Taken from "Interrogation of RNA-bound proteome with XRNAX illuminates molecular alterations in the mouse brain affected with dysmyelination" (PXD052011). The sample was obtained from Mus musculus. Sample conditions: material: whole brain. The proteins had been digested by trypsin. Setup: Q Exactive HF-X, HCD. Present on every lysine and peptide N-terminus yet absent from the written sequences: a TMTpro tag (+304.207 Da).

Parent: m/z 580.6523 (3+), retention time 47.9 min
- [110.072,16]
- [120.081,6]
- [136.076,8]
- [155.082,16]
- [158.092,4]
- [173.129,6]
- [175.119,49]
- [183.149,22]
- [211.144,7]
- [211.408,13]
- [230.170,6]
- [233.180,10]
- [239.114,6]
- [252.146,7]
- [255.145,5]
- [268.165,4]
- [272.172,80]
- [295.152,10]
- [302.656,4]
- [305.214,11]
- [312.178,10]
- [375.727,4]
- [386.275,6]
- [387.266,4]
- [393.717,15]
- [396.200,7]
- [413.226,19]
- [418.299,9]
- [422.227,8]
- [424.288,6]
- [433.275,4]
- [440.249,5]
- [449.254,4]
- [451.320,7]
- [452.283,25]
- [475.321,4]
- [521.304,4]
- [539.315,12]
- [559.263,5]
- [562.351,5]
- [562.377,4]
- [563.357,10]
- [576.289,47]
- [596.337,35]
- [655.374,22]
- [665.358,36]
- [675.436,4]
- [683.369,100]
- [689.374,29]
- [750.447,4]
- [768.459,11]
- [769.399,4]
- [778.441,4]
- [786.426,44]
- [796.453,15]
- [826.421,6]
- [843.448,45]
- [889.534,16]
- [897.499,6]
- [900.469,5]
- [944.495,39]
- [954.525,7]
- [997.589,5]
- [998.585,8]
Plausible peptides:
  FSGSITGPLYTHR (prob. 99%)
Mods: only the fixed ones; Chemical formula: C73[13C]7H123N19[15N]2O22; Theoretical neutral mass: 1738.9327 Da; Mass error: +1.4 ppm; Bond coverage: 12 of 12; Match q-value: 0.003; Protein match: Neurofilament medium polypeptide (Nefm, P08553); Protein's organism: Mus musculus; Neutral mass: 1738.935 Da; Specificity: one end was not made by the enzyme; Order not shown by the fragments: none
Identified fragments: H immonium 110.07; F immonium 120.08; Y immonium 136.08; int(GP) 155.08; y1-NH3 158.09; y1 175.12; int(PL-CO) 183.15; int(PL) 211.14; int(TH) 239.11; int(GPL) 268.17; y2-NH3 295.15; cleaved tag 305.21; y2 312.18; y6^2 393.72; y3-NH3 396.20; y3 413.23; y7^2 422.23; a1 424.29; b1 452.28; b2-H2O 521.30; b2 539.32; y4-NH3 559.26; y4 576.29; b3 596.34; a4 655.37; b4-H2O 665.36; b4 683.37; y5 689.37; a5 768.46; y6-NH3 769.40; b5-H2O 778.44; y6 786.43; b5 796.45; y7-NH3 826.42; y7 843.45; b6 897.50; y8 944.50; b7 954.53